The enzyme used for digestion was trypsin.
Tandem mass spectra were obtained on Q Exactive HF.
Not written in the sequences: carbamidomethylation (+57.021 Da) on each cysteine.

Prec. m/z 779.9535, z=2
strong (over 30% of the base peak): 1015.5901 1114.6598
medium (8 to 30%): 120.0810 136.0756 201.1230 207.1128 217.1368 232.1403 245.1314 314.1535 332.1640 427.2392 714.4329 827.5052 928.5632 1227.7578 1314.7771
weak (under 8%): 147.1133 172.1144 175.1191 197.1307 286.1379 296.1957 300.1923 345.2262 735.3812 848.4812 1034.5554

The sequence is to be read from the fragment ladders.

The precursor's neutral mass is 1557.892 Da, given m/z 779.9535 and charge 2+.

y series, read from the C-terminus, starting from water plus a proton (19.018):
y1 175.1191: +156.1013 = R
y2 232.1403: +57.0212 = G
y3 345.2262: +113.0859 = L/I
y 714.4329: +369.2067 = a stretch that the mass alone does not identify
y 827.5052: +113.0723 = L/I
y 928.5632: +101.0580 = T
y 1015.5901: +87.0269 = S
y 1114.6598: +99.0697 = V
y 1227.7578: +113.0980 = L/I
y 1314.7771: +87.0193 = S
Going from the last y ion to the whole peptide (MH+): 244.12 = maybe F + P, or L/I + M; order not shown

The b series is read from the N-terminus and starts from a proton (1.007):
b2 245.1314: +244.1241 = maybe F + P, or L/I + M; order not shown
b3 332.1640: +87.0326 = S

From these steps alone: (244.1241 Da)SLVSTL(369.2067 Da)LGR. Any L could be I.

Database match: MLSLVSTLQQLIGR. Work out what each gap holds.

244.1241: ML, 244.125 by calculation
369.2067: QQL, 369.201 by calculation
Calculated mass 1557.891 Da; observed 1557.892 Da.

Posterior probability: 99%
Peak annotations: y1+ 175.1191; y2+ 232.1403; y3+ 345.2262; y6+ 714.4329; y7+ 827.5052; y8+ 928.5632; y9+ 1015.5901; y10+ 1114.6598; y11+ 1227.7578; y12+ 1314.7771; b2+ 245.1314; b3+ 332.1640; b3-H2O+ 314.1535; b4-H2O+ 427.2392; a2+ 217.1368; int LS 201.1230; int SLV 300.1923